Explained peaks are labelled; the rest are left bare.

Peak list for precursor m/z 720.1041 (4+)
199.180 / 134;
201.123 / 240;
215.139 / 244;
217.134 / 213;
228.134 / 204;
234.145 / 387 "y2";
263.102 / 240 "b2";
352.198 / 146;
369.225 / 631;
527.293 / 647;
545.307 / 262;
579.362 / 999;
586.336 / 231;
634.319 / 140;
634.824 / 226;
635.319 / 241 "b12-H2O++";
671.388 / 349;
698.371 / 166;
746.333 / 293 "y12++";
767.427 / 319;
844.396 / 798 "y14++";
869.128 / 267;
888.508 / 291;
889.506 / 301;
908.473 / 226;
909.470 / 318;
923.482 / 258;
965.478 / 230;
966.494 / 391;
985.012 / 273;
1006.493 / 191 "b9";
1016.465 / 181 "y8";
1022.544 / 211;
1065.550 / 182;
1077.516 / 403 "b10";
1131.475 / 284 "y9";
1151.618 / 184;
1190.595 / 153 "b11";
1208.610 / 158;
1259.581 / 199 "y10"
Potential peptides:
  FDLNTGKETAIPVTMKDVYEEFDSK | 90%
PTMs: none
Backbone bonds with an ion: 9 of 24
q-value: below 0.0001
Species: Mus musculus

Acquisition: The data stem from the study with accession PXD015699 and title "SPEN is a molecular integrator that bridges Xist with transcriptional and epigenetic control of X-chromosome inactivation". Organism: Mus musculus. Enzyme used for proteolysis: trypsin. MS2 spectra: HCD, acquired on Q Exactive HF-X.